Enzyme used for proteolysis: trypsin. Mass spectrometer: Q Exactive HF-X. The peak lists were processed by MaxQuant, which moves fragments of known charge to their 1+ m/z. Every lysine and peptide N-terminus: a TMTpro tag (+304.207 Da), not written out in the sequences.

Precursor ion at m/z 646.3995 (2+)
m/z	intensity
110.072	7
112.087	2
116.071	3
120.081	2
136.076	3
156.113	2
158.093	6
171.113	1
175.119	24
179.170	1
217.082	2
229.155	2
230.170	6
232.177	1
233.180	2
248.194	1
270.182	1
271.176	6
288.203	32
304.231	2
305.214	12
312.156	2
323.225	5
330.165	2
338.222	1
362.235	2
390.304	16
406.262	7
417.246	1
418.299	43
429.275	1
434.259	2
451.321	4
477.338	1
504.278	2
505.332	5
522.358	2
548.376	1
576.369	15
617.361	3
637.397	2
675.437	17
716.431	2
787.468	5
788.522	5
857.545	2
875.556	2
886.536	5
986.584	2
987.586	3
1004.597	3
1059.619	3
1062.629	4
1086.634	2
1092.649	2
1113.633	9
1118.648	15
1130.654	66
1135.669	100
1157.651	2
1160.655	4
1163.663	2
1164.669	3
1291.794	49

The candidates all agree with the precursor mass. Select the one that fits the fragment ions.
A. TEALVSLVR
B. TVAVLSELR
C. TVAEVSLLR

Answer: B (TVAVLSELR). Tally of matched b and y ions: 3 for A, 15 for B and 9 for C.

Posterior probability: 99%
Annotation: imm R-NH3 = 112.087, y1-NH3 = 158.093, y1 = 175.119, internal-VAV = 270.182, y2-NH3 = 271.176, y2 = 288.203, cleaved tag = 305.214, internal-LSE-H2O = 312.156, internal-LSE = 330.165, b1 = 406.262, y3 = 417.246, a2 = 477.338, y4 = 504.278, b2 = 505.332, a3 = 548.376, b3 = 576.369, y5 = 617.361, precursor-H2O++ = 637.397, b4 = 675.437, y6 = 716.431, y7 = 787.468, b5 = 788.522, b6-H2O = 857.545, b6 = 875.556, y8 = 886.536, b7-H2O = 986.584, b7-H2O 13C = 987.586, b7 = 1004.597, precursor = 1291.794